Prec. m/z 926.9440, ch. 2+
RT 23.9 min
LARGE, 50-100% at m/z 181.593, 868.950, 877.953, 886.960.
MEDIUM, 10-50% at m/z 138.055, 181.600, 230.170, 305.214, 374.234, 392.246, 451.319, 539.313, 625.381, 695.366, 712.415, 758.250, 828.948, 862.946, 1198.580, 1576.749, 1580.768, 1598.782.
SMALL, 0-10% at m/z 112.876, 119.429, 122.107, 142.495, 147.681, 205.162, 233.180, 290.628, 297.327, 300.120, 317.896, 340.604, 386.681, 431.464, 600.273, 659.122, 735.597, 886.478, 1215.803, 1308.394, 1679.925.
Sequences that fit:
1) (+304.21)-SFSS(+79.97)SSSSSSSK(+304.21), probability 35%
2) (+304.21)-SFS(+79.97)SSSSSSSSK(+304.21), probability 20%
3) (+304.21)-SFSSSS(+79.97)SSSSSK(+304.21), probability 20%
4) (+304.21)-SFSSS(+79.97)SSSSSSK(+304.21), probability 20%
Protein match: Smoothelin (Smtn, Q921U8)
Protein positions: 711-722
Taxon: Mus musculus
Observed mass: 1851.873 Da
Peak identities (best match): y1+ 451.32; y3+ 625.38; y4+ 712.42; y6+ 886.48; b1+ 392.25; b2+ 539.31; b4-H3PO4+ 695.37; precursor-H3PO4++ 877.95; tag ion 305.21

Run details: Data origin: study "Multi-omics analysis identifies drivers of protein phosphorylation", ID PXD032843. Sample from Mus musculus. Urea lysis, reduction/alkylation, Lys-C/trypsin digestion, TMT16plex (heart, kidney) or TMT11plex (liver) labelling with pooled reference channel, Fe-NTA phosphopeptide enrichment; nanoLC on Orbitrap Eclipse/Lumos, SPS-MS3, FAIMS. Digested with trypsin. Fragmentation was done with HCD.